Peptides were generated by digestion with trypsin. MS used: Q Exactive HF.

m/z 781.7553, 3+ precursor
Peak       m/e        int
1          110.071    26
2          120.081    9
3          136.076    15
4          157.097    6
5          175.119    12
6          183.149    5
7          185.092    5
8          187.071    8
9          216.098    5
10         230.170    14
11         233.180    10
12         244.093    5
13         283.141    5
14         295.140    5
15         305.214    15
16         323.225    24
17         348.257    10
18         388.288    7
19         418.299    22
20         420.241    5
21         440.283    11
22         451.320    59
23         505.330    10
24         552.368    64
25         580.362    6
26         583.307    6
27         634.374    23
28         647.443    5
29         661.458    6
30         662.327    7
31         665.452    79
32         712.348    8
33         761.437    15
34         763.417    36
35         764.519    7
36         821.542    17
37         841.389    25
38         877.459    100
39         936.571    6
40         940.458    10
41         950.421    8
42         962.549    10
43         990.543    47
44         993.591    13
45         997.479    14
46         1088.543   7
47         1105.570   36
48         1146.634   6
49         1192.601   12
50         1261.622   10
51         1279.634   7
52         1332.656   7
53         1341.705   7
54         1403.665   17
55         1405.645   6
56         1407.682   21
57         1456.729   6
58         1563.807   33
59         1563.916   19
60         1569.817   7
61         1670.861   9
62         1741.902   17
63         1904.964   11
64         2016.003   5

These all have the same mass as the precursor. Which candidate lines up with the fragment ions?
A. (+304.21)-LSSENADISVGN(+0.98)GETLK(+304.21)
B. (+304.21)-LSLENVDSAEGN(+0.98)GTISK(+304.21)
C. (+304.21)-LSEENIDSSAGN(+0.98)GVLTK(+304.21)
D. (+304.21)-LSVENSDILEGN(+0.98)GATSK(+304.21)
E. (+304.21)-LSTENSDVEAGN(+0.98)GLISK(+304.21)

C
How many b and y ions does each candidate match? 4 for A, 3 for B, 17 for C, 3 for D and 9 for E.

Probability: 99%
Ions assigned: 157.097 [internal-GV]; 216.098 [internal-SAG]; 244.093 [internal-EN]; 305.214 [whole tag]; 418.299 [b1]; 451.320 [y1]; 505.330 [b2]; 552.368 [y2]; 634.374 [b3]; 647.443 [y3-H2O]; 665.452 [y3]; 763.417 [b4]; 764.519 [y4]; 821.542 [y5]; 877.459 [b5]; 936.571 [y6]; 962.549 [a6]; 990.543 [b6]; 993.591 [y7]; 1088.543 [b7-NH3]; 1105.570 [b7]; 1192.601 [b8]; 1261.622 [b9-H2O]; 1279.634 [b9]; 1332.656 [b10-H2O]; 1407.682 [b11]; 1563.807 [y13-NH3]